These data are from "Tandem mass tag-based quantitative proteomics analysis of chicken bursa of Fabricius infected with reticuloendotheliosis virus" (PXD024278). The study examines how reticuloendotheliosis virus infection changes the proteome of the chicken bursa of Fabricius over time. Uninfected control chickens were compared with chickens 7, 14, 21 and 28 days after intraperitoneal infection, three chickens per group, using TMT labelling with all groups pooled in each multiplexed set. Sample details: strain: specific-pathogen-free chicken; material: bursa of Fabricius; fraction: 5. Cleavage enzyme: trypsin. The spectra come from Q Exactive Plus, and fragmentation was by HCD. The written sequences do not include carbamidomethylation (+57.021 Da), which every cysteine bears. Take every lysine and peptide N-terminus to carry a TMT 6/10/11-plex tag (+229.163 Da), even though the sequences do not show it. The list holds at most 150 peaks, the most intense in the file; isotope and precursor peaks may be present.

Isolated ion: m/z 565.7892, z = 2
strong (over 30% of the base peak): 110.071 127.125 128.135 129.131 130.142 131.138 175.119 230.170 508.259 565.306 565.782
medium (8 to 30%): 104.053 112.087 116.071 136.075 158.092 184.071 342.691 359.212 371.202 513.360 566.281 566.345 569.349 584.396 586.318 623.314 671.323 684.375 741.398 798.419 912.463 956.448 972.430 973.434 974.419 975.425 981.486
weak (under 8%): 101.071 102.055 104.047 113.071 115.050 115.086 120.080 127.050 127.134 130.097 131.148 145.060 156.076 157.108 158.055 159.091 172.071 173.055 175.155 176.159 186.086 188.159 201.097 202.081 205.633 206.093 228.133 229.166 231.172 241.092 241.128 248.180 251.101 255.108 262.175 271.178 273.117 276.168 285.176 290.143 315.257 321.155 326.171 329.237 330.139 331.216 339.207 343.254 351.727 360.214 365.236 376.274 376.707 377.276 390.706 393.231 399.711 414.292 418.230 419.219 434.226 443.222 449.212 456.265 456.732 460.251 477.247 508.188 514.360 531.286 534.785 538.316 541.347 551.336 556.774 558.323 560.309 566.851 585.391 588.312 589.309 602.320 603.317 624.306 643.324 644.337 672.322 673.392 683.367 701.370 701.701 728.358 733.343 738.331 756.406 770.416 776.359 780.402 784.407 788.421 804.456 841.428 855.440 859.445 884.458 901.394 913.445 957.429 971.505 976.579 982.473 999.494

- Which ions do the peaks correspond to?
  175.119 y_1 +R | 290.143 y_2 +D | 460.251 y_4 +LG | 623.314 y_5 +Y | 393.231 b_1 +Y | 508.259 b_2 +D | 671.323 b_3 +Y | 784.407 b_4 +L | 841.428 b_5 +G | 956.448 b_6 +D | 157.108 y_1-H2O | 158.092 y_1-NH3 | 273.117 y_2-NH3 | 330.139 y_3-NH3 | 443.222 y_4-NH3 | 365.236 a_1 | 643.324 a_3 | 112.087 Imm-R-NH3 | 136.075 Imm-Y | 230.170 whole tag | 127.125 tag reporter | 127.134 tag reporter | 128.135 tag reporter | 129.131 tag reporter | 130.142 tag reporter | 131.138 tag reporter | 131.148 tag reporter | 231.172 whole tag 13C | 672.322 b_3 13C

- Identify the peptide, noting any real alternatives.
  YDYLGDR
Match confidence: very high, 99%

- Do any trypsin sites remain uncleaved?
  Zero missed sites.

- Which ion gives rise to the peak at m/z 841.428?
  Peak at m/z 841.428, assigned b_5: the first 5 residues (YDYLG), charge 1+.

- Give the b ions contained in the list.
  b1, b2, b3, b4, b5 and b6.